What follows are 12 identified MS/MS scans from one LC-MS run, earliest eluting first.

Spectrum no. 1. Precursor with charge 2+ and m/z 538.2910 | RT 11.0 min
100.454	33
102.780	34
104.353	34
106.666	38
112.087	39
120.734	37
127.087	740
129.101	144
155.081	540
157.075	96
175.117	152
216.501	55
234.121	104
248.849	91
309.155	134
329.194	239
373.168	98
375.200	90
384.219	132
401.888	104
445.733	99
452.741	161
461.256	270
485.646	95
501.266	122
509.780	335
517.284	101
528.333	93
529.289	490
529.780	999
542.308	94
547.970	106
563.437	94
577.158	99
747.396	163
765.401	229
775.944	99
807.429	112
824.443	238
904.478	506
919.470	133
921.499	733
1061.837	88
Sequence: GPPGPQGRPGR [near certain]
Fragment ions: 112.09 = imm. R-NH3 | 127.09 = a_2 | 155.08 = b_2 | 175.12 = y_1 | 234.12 = b_3-H2O | 309.16 = b_4 | 329.19 = y_3 | 384.22 = y_7++ | 452.74 = y_9-NH3++ | 461.26 = y_9++ | 501.27 = y_10-NH3++ | 509.78 = y_10++ | 529.29 = precursor-H2O++ | 529.78 = precursor-NH3++ | 542.31 = y_5 | 747.40 = b_8 | 807.43 = y_8-NH3 | 824.44 = y_8 | 904.48 = y_9-NH3 | 921.50 = y_9

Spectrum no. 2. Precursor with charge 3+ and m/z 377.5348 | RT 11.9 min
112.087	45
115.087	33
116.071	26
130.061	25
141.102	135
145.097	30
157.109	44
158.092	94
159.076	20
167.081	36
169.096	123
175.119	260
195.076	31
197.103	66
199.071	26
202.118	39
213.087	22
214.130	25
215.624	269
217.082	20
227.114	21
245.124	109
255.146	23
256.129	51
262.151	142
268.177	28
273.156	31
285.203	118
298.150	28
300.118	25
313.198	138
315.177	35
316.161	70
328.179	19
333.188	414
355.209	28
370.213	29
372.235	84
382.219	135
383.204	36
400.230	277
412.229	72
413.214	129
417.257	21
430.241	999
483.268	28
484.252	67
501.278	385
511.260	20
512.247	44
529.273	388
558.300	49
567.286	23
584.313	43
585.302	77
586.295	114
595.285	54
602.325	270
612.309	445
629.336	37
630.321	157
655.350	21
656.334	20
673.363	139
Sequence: RGVSETAPASR [near certain]
Fragment ions: 112.09 = imm. R-NH3 | 141.10 = internal AP-CO | 157.11 = y_1-H2O | 158.09 = y_1-NH3 | 159.08 = internal AS | 169.10 = internal AP | 175.12 = y_1 | 197.10 = b_2-NH3 | 199.07 = internal SE-H2O | 214.13 = b_2 | 215.62 = y_4++ | 217.08 = internal SE | 245.12 = y_2-NH3 | 256.13 = internal PAS | 262.15 = y_2 | 285.20 = a_3 | 313.20 = b_3 | 315.18 = y_3-H2O | 316.16 = y_3-NH3 | 333.19 = y_3 | 372.24 = a_4 | 382.22 = b_4-H2O | 383.20 = b_4-NH3 | 400.23 = b_4 | 412.23 = y_4-H2O | 413.21 = y_4-NH3 | 430.24 = y_4 | 483.27 = y_5-H2O | 484.25 = y_5-NH3 | 501.28 = y_5 | 511.26 = b_5-H2O | 512.25 = b_5-NH3 | 529.27 = b_5 | 584.31 = y_6-H2O | 585.30 = y_6-NH3 | 602.33 = y_6 | 612.31 = b_6-H2O | 630.32 = b_6

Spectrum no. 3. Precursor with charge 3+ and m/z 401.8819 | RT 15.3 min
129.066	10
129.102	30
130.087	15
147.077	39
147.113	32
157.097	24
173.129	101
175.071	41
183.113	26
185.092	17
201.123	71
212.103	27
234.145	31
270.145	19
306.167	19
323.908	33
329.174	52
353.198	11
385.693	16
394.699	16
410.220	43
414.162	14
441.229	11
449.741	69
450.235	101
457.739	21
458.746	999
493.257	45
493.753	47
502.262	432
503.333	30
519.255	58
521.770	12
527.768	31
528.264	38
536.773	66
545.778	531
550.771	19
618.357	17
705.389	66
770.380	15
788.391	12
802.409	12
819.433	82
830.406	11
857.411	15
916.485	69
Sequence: ISSPNSDRISK [near certain]
Fragment ions: 129.10 = y_1-H2O | 130.09 = y_1-NH3 | 147.08 = internal SS-CO | 147.11 = y_1 | 157.10 = internal SP-CO | 173.13 = a_2 | 175.07 = internal SS | 183.11 = b_2-H2O | 185.09 = internal SP | 201.12 = b_2 | 212.10 = internal PN | 234.15 = y_2 | 270.15 = b_3-H2O | 306.17 = y_8+++ | 353.20 = y_6++ | 410.22 = y_7++ | 414.16 = internal PNSD | 449.74 = y_8-H2O++ | 450.24 = y_8-NH3++ | 458.75 = y_8++ | 493.26 = y_9-H2O++ | 493.75 = y_9-NH3++ | 502.26 = y_9++ | 503.33 = y_4 | 536.77 = y_10-H2O++ | 545.78 = y_10++ | 618.36 = y_5 | 705.39 = y_6 | 802.41 = y_7-NH3 | 819.43 = y_7 | 857.41 = b_8 | 916.49 = y_8

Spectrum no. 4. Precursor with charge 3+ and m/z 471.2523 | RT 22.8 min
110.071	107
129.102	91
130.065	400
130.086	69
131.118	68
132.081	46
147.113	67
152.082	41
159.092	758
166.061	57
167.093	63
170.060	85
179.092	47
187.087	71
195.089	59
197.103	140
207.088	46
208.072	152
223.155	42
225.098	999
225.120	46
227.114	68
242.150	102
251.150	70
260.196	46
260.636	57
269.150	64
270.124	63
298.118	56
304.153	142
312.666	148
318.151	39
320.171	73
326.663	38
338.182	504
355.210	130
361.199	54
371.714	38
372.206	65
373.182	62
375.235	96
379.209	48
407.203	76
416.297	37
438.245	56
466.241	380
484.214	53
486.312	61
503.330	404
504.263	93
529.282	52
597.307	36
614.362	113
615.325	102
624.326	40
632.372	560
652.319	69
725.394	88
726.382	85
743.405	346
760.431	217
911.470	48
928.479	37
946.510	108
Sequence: SHLQWQESRLK [near certain]
Fragment ions: 110.07 = imm. H | 129.10 = y_1-H2O | 130.09 = y_1-NH3 | 147.11 = y_1 | 159.09 = imm. W | 197.10 = a_2 | 207.09 = b_2-H2O | 223.16 = internal HL-CO | 225.10 = b_2 | 242.15 = internal LQ | 251.15 = internal HL | 260.20 = y_2 | 318.15 = b_5-NH3++ | 320.17 = b_3-H2O | 326.66 = b_5++ | 338.18 = b_3 | 371.71 = y_6-H2O++ | 372.21 = y_6-NH3++ | 373.18 = internal ESR | 379.21 = internal HLQ | 416.30 = y_3 | 438.25 = a_4 | 466.24 = b_4 | 503.33 = y_4 | 614.36 = y_5-H2O | 624.33 = a_5 | 632.37 = y_5 | 652.32 = b_5 | 743.41 = y_6-NH3 | 760.43 = y_6 | 946.51 = y_7

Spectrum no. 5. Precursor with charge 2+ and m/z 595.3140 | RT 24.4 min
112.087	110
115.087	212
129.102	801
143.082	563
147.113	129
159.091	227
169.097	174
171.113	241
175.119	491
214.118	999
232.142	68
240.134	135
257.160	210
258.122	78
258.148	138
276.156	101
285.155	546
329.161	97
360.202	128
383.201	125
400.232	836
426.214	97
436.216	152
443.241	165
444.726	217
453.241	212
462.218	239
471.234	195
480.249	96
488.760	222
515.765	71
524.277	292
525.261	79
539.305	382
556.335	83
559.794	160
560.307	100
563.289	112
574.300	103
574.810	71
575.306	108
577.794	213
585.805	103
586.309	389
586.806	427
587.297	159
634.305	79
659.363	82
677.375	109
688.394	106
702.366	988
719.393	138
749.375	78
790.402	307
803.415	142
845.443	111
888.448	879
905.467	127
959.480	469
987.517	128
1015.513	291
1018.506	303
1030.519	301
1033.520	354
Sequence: AAAAWYRPAGR [near certain]
Fragment ions: 112.09 = imm. R-NH3 | 115.09 = a_2 | 143.08 = b_2 | 159.09 = imm. W | 169.10 = internal PA | 175.12 = y_1 | 214.12 = b_3 | 232.14 = y_2 | 257.16 = a_4 | 258.12 = internal AW | 285.16 = b_4 | 329.16 = internal AAW | 360.20 = y_6++ | 383.20 = y_4-NH3 | 400.23 = y_4 | 443.24 = a_5 | 444.73 = y_7-NH3++ | 453.24 = y_7++ | 471.23 = b_5 | 480.25 = y_8-NH3++ | 488.76 = y_8++ | 515.77 = y_9-NH3++ | 524.28 = y_9++ | 539.31 = y_5-NH3 | 556.34 = y_5 | 559.79 = y_10++ | 586.31 = precursor-H2O++ | 586.81 = precursor-NH3++ | 634.31 = b_6 | 702.37 = y_6-NH3 | 719.39 = y_6 | 790.40 = b_7 | 888.45 = y_7-NH3 | 905.47 = y_7 | 959.48 = y_8-NH3 | 987.52 = a_10 | 1015.51 = b_10 | 1030.52 = y_9-NH3

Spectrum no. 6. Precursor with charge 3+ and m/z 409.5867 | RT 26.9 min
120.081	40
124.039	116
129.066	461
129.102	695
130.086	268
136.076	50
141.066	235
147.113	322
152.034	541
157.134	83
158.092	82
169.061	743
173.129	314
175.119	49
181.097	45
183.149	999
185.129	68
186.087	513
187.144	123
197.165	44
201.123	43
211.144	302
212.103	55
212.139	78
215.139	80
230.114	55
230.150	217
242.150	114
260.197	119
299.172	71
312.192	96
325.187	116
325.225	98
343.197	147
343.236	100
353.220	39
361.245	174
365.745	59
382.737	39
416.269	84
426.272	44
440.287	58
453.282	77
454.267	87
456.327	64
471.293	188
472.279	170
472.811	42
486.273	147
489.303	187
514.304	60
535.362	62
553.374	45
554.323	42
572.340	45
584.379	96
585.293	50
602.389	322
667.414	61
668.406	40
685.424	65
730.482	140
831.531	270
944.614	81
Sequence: GQPLTKIQTLK [near certain]
Fragment ions: 129.10 = y_1-H2O | 130.09 = y_1-NH3 | 147.11 = y_1 | 158.09 = a_2 | 169.06 = b_2-NH3 | 186.09 = b_2 | 260.20 = y_2 | 312.19 = internal PLT | 325.19 = internal IQT-H2O | 343.20 = internal IQT | 343.24 = y_3-H2O | 361.25 = y_3 | 365.75 = y_6++ | 416.27 = y_7++ | 440.29 = internal PLTK | 471.29 = y_4-H2O | 472.28 = y_4-NH3 | 472.81 = y_8++ | 489.30 = y_4 | 553.37 = internal PLTKI | 584.38 = y_5-H2O | 602.39 = y_5 | 730.48 = y_6 | 831.53 = y_7 | 944.61 = y_8

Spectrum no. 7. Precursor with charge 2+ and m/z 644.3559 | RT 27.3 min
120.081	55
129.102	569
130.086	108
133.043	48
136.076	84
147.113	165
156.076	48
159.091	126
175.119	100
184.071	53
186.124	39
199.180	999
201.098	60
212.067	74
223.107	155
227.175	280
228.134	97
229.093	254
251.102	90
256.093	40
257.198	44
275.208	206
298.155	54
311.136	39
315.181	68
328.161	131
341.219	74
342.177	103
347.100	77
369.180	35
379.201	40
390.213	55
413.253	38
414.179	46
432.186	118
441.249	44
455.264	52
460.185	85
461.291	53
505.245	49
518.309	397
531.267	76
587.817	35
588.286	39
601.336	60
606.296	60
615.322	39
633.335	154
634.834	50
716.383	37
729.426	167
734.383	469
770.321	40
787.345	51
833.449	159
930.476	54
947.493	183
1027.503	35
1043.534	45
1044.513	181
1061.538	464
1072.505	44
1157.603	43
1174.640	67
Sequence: IINNVTDGWKK [near certain]
Fragment ions: 129.10 = y_1-H2O | 130.09 = y_1-NH3 | 147.11 = y_1 | 159.09 = imm. W | 199.18 = a_2 | 201.10 = internal NN-CO | 227.18 = b_2 | 228.13 = internal IN | 229.09 = internal NN | 257.20 = y_2-H2O | 275.21 = y_2 | 315.18 = internal WK | 328.16 = internal NNV | 341.22 = b_3 | 342.18 = internal INN | 441.25 = internal INNV | 455.26 = b_4 | 460.19 = internal TDGW | 461.29 = y_3 | 518.31 = y_4 | 531.27 = y_9++ | 587.82 = y_10++ | 615.32 = y_5-H2O | 633.34 = y_5 | 716.38 = y_6-H2O | 734.38 = y_6 | 833.45 = y_7 | 930.48 = y_8-NH3 | 947.49 = y_8 | 1043.53 = y_9-H2O | 1044.51 = y_9-NH3 | 1061.54 = y_9 | 1157.60 = y_10-NH3 | 1174.64 = y_10

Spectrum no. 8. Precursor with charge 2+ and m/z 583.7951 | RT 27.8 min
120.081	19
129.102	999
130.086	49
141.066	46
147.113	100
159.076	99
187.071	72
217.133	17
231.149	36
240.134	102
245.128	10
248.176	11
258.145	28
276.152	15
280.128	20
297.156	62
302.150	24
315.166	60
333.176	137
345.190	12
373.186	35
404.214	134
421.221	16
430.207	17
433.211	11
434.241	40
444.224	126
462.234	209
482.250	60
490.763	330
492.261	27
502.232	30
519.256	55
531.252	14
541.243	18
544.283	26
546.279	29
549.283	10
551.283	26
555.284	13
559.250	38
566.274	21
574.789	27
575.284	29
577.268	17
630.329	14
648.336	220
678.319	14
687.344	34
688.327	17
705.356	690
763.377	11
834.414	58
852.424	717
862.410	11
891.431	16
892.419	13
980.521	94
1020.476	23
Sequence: GEKFGPFAGEK [near certain]
Fragment ions: 120.08 = imm. F | 129.10 = y_1-H2O | 130.09 = y_1-NH3 | 147.11 = y_1 | 159.08 = a_2 | 187.07 = b_2 | 217.13 = internal PF-CO | 245.13 = internal PF | 258.15 = y_2-H2O | 276.15 = y_2 | 297.16 = b_3-H2O | 302.15 = internal FGP | 315.17 = b_3 | 333.18 = y_3 | 373.19 = b_7-H2O++ | 404.21 = y_4 | 434.24 = a_4 | 444.22 = b_4-H2O | 462.23 = b_4 | 482.25 = y_9-NH3++ | 490.76 = y_9++ | 502.23 = b_5-NH3 | 519.26 = b_5 | 546.28 = y_10-H2O++ | 551.28 = y_5 | 555.28 = y_10++ | 574.79 = precursor-H2O++ | 575.28 = precursor-NH3++ | 630.33 = y_6-H2O | 648.34 = y_6 | 687.34 = y_7-H2O | 688.33 = y_7-NH3 | 705.36 = y_7 | 763.38 = b_7 | 834.41 = b_8 | 852.42 = y_8 | 891.43 = b_9 | 980.52 = y_9 | 1020.48 = b_10

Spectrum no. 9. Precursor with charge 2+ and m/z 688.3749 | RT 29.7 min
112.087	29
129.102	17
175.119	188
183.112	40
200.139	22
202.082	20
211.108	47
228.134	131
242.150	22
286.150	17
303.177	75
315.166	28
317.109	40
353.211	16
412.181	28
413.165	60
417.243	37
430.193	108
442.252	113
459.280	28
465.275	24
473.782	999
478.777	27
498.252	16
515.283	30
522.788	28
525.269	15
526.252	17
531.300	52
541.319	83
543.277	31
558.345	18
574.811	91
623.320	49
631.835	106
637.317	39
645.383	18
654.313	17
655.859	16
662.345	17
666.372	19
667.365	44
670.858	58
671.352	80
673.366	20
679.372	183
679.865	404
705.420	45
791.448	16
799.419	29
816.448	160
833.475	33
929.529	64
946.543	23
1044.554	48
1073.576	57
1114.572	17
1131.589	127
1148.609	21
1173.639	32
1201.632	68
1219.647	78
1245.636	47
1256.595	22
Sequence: LNSDLQFVRQR [near certain]
Fragment ions: 112.09 = imm. R-NH3 | 175.12 = y_1 | 200.14 = a_2 | 202.08 = internal NS | 211.11 = b_2-NH3 | 228.13 = b_2 | 242.15 = internal LQ | 286.15 = y_2-NH3 | 303.18 = y_2 | 315.17 = b_3 | 317.11 = internal NSD | 353.21 = y_5++ | 412.18 = b_4-H2O | 413.17 = b_4-NH3 | 417.24 = y_6++ | 430.19 = b_4 | 442.25 = y_3-NH3 | 459.28 = y_3 | 473.78 = y_7++ | 515.28 = a_5 | 522.79 = y_8-NH3++ | 525.27 = b_5-H2O | 526.25 = b_5-NH3 | 531.30 = y_8++ | 541.32 = y_4-NH3 | 543.28 = b_5 | 558.35 = y_4 | 574.81 = y_9++ | 623.32 = y_10-NH3++ | 631.84 = y_10++ | 654.31 = b_6-NH3 | 679.37 = precursor-H2O++ | 679.87 = precursor-NH3++ | 705.42 = y_5 | 816.45 = y_6-NH3 | 833.48 = y_6 | 929.53 = y_7-NH3 | 1044.55 = y_8-NH3 | 1073.58 = b_9 | 1131.59 = y_9-NH3 | 1148.61 = y_9 | 1173.64 = a_10 | 1201.63 = b_10 | 1245.64 = y_10-NH3

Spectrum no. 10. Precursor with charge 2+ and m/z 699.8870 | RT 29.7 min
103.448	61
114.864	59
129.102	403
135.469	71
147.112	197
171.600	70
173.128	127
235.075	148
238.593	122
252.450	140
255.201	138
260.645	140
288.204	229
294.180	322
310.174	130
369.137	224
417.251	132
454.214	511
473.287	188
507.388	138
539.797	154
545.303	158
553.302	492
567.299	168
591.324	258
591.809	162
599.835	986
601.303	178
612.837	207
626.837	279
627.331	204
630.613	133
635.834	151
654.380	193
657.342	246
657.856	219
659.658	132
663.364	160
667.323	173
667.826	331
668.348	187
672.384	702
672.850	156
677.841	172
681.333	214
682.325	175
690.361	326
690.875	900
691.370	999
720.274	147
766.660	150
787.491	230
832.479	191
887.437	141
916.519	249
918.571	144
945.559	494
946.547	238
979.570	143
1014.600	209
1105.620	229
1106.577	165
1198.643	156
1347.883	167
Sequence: SLPRHQLLC(+57.02)FK [near certain]
Fragment ions: 129.10 = y_1-H2O | 147.11 = y_1 | 173.13 = a_2 | 294.18 = y_2 | 454.21 = y_3 | 473.29 = b_8++ | 553.30 = b_9++ | 567.30 = y_4 | 591.32 = y_9-NH3++ | 599.84 = y_9++ | 626.84 = b_10++ | 663.36 = y_5-NH3 | 690.88 = precursor-H2O++ | 691.37 = precursor-NH3++ | 832.48 = b_7 | 945.56 = b_8 | 1198.64 = y_9

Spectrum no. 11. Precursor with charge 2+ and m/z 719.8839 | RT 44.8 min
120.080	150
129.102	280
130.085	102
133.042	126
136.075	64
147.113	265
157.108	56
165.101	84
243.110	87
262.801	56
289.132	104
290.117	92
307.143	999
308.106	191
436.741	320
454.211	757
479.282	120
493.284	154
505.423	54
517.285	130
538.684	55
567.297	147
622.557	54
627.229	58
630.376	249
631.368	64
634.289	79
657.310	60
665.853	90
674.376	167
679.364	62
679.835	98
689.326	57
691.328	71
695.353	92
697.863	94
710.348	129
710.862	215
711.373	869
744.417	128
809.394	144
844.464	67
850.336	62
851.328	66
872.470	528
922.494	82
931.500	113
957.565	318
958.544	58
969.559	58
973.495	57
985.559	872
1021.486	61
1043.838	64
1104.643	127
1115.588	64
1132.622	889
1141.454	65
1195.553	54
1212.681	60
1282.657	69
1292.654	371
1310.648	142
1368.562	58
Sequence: RFNVLNQIFC(+57.02)K [near certain]
Fragment ions: 120.08 = imm. F | 129.10 = y_1-H2O | 130.09 = y_1-NH3 | 133.04 = imm. C(cam) | 147.11 = y_1 | 243.11 = internal NQ | 289.13 = y_2-H2O | 290.12 = y_2-NH3 | 307.14 = y_2 | 308.11 = internal FC(+57.02) | 436.74 = b_7++ | 454.21 = y_3 | 493.28 = b_8++ | 517.29 = b_4 | 567.30 = y_4 | 630.38 = b_5 | 695.35 = y_5 | 711.37 = precursor-NH3++ | 744.42 = b_6 | 809.39 = y_6 | 872.47 = b_7 | 922.49 = y_7 | 957.57 = a_8 | 985.56 = b_8 | 1115.59 = b_9-NH3 | 1132.62 = b_9 | 1282.66 = y_10 | 1292.65 = b_10

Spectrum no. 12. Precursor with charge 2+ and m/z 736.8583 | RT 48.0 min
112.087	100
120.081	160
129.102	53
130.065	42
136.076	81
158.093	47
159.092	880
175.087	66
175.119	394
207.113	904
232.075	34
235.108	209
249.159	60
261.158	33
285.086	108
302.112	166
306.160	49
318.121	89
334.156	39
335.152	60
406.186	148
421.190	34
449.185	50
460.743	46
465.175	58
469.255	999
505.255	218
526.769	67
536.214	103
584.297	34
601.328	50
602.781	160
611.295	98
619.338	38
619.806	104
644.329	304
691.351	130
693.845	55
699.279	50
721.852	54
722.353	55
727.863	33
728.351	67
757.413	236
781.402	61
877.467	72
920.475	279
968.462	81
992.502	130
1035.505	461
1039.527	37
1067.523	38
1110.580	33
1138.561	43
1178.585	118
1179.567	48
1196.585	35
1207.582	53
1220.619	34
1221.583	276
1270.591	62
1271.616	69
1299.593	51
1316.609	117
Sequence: SFWDYIRVAC(+57.02)R [near certain]
Fragment ions: 112.09 = imm. R-NH3 | 120.08 = imm. F | 136.08 = imm. Y | 158.09 = y_1-NH3 | 159.09 = imm. W | 175.12 = y_1 | 207.11 = a_2 | 232.08 = internal AC(+57.02) | 235.11 = b_2 | 302.11 = internal WD | 306.16 = internal FW-CO | 318.12 = y_2-NH3 | 334.16 = internal FW | 335.15 = y_2 | 406.19 = y_3 | 421.19 = b_3 | 449.19 = internal FWD | 460.74 = y_7-NH3++ | 465.18 = internal WDY | 469.26 = y_7++ | 505.26 = y_4 | 526.77 = y_8++ | 536.21 = b_4 | 611.30 = y_9-NH3++ | 619.81 = y_9++ | 644.33 = y_5-NH3 | 699.28 = b_5 | 728.35 = precursor-NH3++ | 757.41 = y_6-NH3 | 920.48 = y_7-NH3 | 968.46 = b_7 | 1035.51 = y_8-NH3 | 1067.52 = b_8 | 1110.58 = a_9 | 1138.56 = b_9 | 1221.58 = y_9-NH3

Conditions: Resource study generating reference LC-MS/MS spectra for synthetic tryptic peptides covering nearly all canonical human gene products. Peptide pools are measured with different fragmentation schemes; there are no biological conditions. The sample: run type: standard. Note that fragmentation was by HCD. The peptides are synthetic standards.